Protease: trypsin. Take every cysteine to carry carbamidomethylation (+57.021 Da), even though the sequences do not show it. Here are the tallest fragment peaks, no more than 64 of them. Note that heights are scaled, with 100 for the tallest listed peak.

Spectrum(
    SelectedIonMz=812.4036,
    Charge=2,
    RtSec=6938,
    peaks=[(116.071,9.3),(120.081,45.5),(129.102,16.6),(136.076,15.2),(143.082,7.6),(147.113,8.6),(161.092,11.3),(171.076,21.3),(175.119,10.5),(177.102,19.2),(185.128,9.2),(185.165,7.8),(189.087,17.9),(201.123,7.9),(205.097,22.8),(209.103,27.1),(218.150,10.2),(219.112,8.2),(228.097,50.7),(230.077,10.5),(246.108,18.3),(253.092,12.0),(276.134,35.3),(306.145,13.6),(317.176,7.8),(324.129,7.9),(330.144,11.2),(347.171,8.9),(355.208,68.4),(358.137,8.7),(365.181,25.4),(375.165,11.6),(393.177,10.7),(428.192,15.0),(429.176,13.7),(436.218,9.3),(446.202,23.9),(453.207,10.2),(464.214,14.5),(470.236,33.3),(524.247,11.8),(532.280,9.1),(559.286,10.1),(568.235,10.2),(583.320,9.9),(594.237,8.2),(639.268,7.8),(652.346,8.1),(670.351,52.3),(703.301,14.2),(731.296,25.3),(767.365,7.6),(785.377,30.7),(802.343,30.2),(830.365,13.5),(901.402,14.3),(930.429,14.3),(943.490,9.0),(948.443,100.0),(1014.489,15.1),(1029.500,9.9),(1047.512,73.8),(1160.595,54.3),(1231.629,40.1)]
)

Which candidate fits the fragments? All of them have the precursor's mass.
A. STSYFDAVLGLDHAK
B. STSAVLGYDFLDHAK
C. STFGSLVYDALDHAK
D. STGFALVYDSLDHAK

Answer: D (STGFALVYDSLDHAK). Matching b and y ions: 6 for A, 6 for B, 8 for C and 15 for D.

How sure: confident
Annotation:
948.443  y8
1047.512  y9
355.208  y3
1160.595  y10
670.351  y6
228.097  b3-H2O
120.081  immonium F
1231.629  y11
276.134  internal-GFA
470.236  y4
785.377  y7
209.103  internal-HA
365.181  a4
446.202  b5-H2O
205.097  internal-GF
171.076  b2-H2O
177.102  internal-GF-CO
246.108  b3
189.087  b2
129.102  y1-H2O
136.076  immonium Y
464.214  b5
930.429  y8-H2O
306.145  internal-TGF
253.092  internal-DH
375.165  b4-H2O
161.092  a2
393.177  b4
218.150  y2
453.207  y4-NH3
559.286  b6-H2O
583.320  y5
1029.500  y9-H2O
436.218  a5
185.128  internal-AL
147.113  y1
219.112  internal-FA
652.346  y6-H2O
324.129  internal-DHA
201.123  y2-NH3
767.365  y7-H2O